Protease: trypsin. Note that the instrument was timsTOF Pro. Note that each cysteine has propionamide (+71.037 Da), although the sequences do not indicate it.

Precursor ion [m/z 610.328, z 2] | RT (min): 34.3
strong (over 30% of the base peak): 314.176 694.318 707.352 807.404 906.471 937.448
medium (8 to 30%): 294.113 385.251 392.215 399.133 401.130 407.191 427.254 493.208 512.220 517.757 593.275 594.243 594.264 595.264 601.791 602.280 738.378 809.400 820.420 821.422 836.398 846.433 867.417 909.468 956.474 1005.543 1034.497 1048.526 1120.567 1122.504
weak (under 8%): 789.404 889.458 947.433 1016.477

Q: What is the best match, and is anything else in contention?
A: VDVVITCTGNK [firm]

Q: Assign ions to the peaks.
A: 314.176 (b3), 427.254 (internal DVVI), 593.275 (y5), 694.318 (y6), 789.404 (y7-H2O), 807.404 (y7), 889.458 (y8-NH3), 906.471 (y8), 1005.543 (y9), 1120.567 (y10)